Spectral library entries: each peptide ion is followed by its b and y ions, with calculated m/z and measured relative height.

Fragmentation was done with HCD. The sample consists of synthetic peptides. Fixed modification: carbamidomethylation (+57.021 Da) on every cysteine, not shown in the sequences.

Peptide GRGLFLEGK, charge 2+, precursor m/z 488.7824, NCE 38
* (147.113 41.0%) <y1>
* (204.134 100.0%) <y2>
* (214.130 12.0%) <b2>
* (266.156 2.0%) <b5 2+>
* (271.151 6.0%) <b3>
* (333.177 14.0%) <y3>
* (384.235 20.0%) <b4>
* (446.261 5.0%) <y4>
* (531.304 96.0%) <b5>
* (593.329 2.0%) <y5>
* (644.388 64.0%) <b6>
* (763.435 3.0%) <y7>
* (773.430 51.0%) <b7>
* (830.452 17.0%) <b8>

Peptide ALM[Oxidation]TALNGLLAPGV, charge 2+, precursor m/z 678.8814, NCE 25
* (272.160 100.0%) <y3>
* (343.198 14.0%) <y4>
* (504.249 3.0%) <b5>
* (617.333 3.0%) <b6>
* (901.481 8.0%) <b9>
* (1014.565 5.0%) <b10>
* (1085.602 13.0%) <b11>

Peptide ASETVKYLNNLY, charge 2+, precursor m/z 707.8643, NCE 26
* (159.076 12.0%) <b2>
* (182.081 25.0%) <y1>
* (288.119 6.0%) <b3>
* (295.165 23.0%) <y2>
* (389.167 14.0%) <b4>
* (409.208 3.0%) <y3>
* (488.235 16.0%) <b5>
* (503.764 13.0%) <b9 2+>
* (523.251 5.0%) <y4>
* (560.785 83.0%) <b10 2+>
* (617.327 37.0%) <b11 2+>
* (779.393 14.0%) <b7>
* (799.398 4.0%) <y6>
* (892.477 34.0%) <b8>
* (927.493 25.0%) <y7>
* (1006.520 42.0%) <b9>
* (1026.562 9.0%) <y8>
* (1120.563 100.0%) <b10>
* (1127.609 10.0%) <y9>
* (1233.647 9.0%) <b11>
* (1256.652 3.0%) <y10>

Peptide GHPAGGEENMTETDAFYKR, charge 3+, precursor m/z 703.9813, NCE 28
* (175.119 3.0%) <y1>
* (195.088 55.0%) <b2>
* (303.214 1.0%) <y2>
* (342.695 2.0%) <y5 2+>
* (363.178 2.0%) <b4>
* (425.178 2.0%) <b9 2+>
* (450.732 2.0%) <y7 2+>
* (466.277 3.0%) <y3>
* (490.698 1.0%) <b10 2+>
* (515.254 1.0%) <y8 2+>
* (541.222 3.0%) <b11 2+>
* (565.777 3.0%) <y9 2+>
* (606.263 2.0%) <b7>
* (613.346 3.0%) <y4>
* (684.383 6.0%) <y5>
* (688.319 1.0%) <y11 2+>
* (735.306 2.0%) <b8>
* (799.410 5.0%) <y6>
* (845.872 1.0%) <y14 2+>
* (849.349 7.0%) <b9>
* (874.383 8.0%) <y15 2+>
* (900.457 8.0%) <y7>
* (909.902 6.0%) <y16 2+>
* (958.428 100.0%) <y17 2+>
* (980.389 3.0%) <b10>
* (1029.500 7.0%) <y8>
* (1130.548 7.0%) <y9>
* (1210.479 1.0%) <b12>
* (1261.588 2.0%) <y10>
* (1375.631 2.0%) <y11>

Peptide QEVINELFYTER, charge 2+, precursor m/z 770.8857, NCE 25
* (175.119 7.0%) <y1>
* (258.108 44.0%) <b2>
* (304.162 6.0%) <y2>
* (357.177 55.0%) <b3>
* (405.209 21.0%) <y3>
* (470.261 12.0%) <b4>
* (536.259 2.0%) <y8 2+>
* (568.273 44.0%) <y4>
* (584.304 4.0%) <b5>
* (592.801 7.0%) <y9 2+>
* (642.335 4.0%) <y10 2+>
* (706.856 1.0%) <y11 2+>
* (713.346 6.0%) <b6>
* (715.341 65.0%) <y5>
* (826.430 5.0%) <b7>
* (828.425 51.0%) <y6>
* (957.468 35.0%) <y7>
* (973.499 3.0%) <b8>
* (1071.510 100.0%) <y8>
* (1136.562 1.0%) <b9>
* (1184.595 62.0%) <y9>
* (1283.663 45.0%) <y10>
* (1412.706 3.0%) <y11>

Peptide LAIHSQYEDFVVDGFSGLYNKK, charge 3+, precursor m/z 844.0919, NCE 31
* (147.113 34.4%) <y1>
* (185.128 23.4%) <b2>
* (275.208 10.9%) <y2>
* (389.251 18.8%) <y3>
* (435.271 17.2%) <b4>
* (471.738 10.9%) <b8 2+>
* (507.274 21.9%) <y9 2+>
* (522.303 10.9%) <b5>
* (529.251 35.9%) <b9 2+>
* (552.314 17.2%) <y4>
* (564.788 34.4%) <y10 2+>
* (602.785 25.0%) <b10 2+>
* (614.322 25.0%) <y11 2+>
* (650.362 14.1%) <b6>
* (652.320 17.2%) <b11 2+>
* (722.420 20.3%) <y6>
* (809.452 51.6%) <y7>
* (813.425 34.4%) <b7>
* (942.468 21.9%) <b8>
* (956.520 20.3%) <y8>
* (1013.541 96.9%) <y9>
* (1048.502 28.1%) <y18 2+>
* (1057.495 100.0%) <b9>
* (1117.032 14.1%) <y19 2+>
* (1128.568 90.6%) <y10>
* (1204.563 95.3%) <b10>
* (1227.637 78.1%) <y11>
* (1303.632 42.2%) <b11>
* (1326.705 15.6%) <y12>
* (1574.749 10.9%) <b14>

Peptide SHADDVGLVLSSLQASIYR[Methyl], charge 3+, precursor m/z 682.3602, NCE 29
* (189.135 12.0%) <y1>
* (225.098 6.0%) <b2>
* (296.135 1.0%) <b3>
* (341.643 2.0%) <b7 2+>
* (352.198 12.0%) <y2>
* (376.208 6.0%) <y6 2+>
* (398.185 16.0%) <b8 2+>
* (432.751 2.0%) <y7 2+>
* (447.719 39.0%) <b9 2+>
* (465.282 6.0%) <y3>
* (504.261 14.0%) <b10 2+>
* (526.189 3.0%) <b5>
* (547.777 6.0%) <b11 2+>
* (552.314 36.0%) <y4>
* (576.325 6.0%) <y10 2+>
* (623.351 58.0%) <y5>
* (625.258 6.0%) <b6>
* (682.279 25.0%) <b7>
* (682.401 38.0%) <y12 2+>
* (751.410 71.0%) <y6>
* (795.363 100.0%) <b8>
* (864.494 41.0%) <y7>
* (894.432 100.0%) <b9>
* (951.526 60.0%) <y8>
* (1007.516 17.0%) <b10>
* (1038.558 60.0%) <y9>
* (1094.548 3.0%) <b11>
* (1151.642 20.0%) <y10>

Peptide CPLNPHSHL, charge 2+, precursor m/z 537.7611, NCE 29
* (132.102 2.0%) <y1>
* (247.130 3.0%) <y4 2+>
* (258.091 12.0%) <b2>
* (269.161 28.0%) <y2>
* (295.656 3.0%) <y5 2+>
* (352.677 3.0%) <y6 2+>
* (356.193 28.0%) <y3>
* (371.175 59.0%) <b3>
* (403.684 3.0%) <b7 2+>
* (409.219 6.0%) <y7 2+>
* (457.746 49.0%) <y8 2+>
* (472.214 24.0%) <b8 2+>
* (485.218 36.0%) <b4>
* (493.252 22.0%) <y4>
* (590.305 100.0%) <y5>
* (704.347 35.0%) <y6>
* (719.329 8.0%) <b6>
* (806.361 11.0%) <b7>
* (817.432 30.0%) <y7>
* (914.484 11.0%) <y8>

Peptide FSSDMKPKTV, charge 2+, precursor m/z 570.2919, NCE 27
* (118.086 3.1%) <y1>
* (219.134 43.9%) <y2>
* (235.108 58.2%) <b2>
* (352.212 6.1%) <y6 2+>
* (437.167 19.4%) <b4>
* (444.282 39.8%) <y4>
* (453.242 68.4%) <y8 2+>
* (461.229 6.1%) <b8 2+>
* (496.758 58.2%) <y9 2+>
* (511.752 62.3%) <b9 2+>
* (568.207 17.3%) <b5>
* (572.377 21.4%) <y5>
* (696.302 18.4%) <b6>
* (703.417 34.7%) <y6>
* (818.444 24.5%) <y7>
* (905.476 100.0%) <y8>
* (921.450 45.9%) <b8>
* (992.508 45.9%) <y9>
* (1022.498 4.1%) <b9>

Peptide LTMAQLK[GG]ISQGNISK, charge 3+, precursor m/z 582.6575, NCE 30
* (147.113 10.0%) <y1>
* (215.139 52.0%) <b2>
* (234.145 23.0%) <y2>
* (346.180 2.0%) <b3>
* (347.229 7.0%) <y3>
* (367.196 3.0%) <y7 2+>
* (417.217 5.0%) <b4>
* (461.272 5.0%) <y4>
* (518.293 32.0%) <y5>
* (544.807 14.0%) <y9 2+>
* (545.275 12.0%) <b5>
* (601.349 19.0%) <y10 2+>
* (646.352 20.0%) <y6>
* (658.359 6.0%) <b6>
* (665.378 8.0%) <y11 2+>
* (700.896 26.0%) <y12 2+>
* (733.384 100.0%) <y7>
* (766.417 28.0%) <y13 2+>
* (800.430 4.0%) <b14 2+>
* (816.941 20.0%) <y14 2+>
* (846.468 67.0%) <y8>
* (900.497 8.0%) <b7>
* (1088.606 24.0%) <y9>
* (1201.690 13.0%) <y10>
* (1329.749 2.0%) <y11>

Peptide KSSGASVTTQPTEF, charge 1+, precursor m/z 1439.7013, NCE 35
* (216.134 5.0%) <b2>
* (295.129 10.0%) <y2>
* (303.166 4.0%) <b3>
* (360.188 5.0%) <b4>
* (396.177 9.0%) <y3>
* (431.225 41.0%) <b5>
* (493.229 100.0%) <y4>
* (518.257 37.0%) <b6>
* (617.325 91.0%) <b7>
* (621.288 15.0%) <y5>
* (718.373 53.0%) <b8>
* (722.336 4.0%) <y6>
* (819.421 47.0%) <b9>
* (823.383 3.0%) <y7>
* (947.479 93.0%) <b10>
* (1044.532 2.0%) <b11>
* (1145.580 3.0%) <b12>
* (1274.622 3.0%) <b13>

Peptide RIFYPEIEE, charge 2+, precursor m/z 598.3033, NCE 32
* (148.060 15.0%) <y1>
* (270.192 2.0%) <b2>
* (277.103 6.0%) <y2>
* (339.192 2.0%) <b5 2+>
* (403.713 3.0%) <b6 2+>
* (417.261 6.0%) <b3>
* (580.324 29.0%) <b4>
* (616.282 3.0%) <y5>
* (677.377 1.0%) <b5>
* (806.420 100.0%) <b6>
* (919.504 24.0%) <b7>
* (1048.546 13.0%) <b8>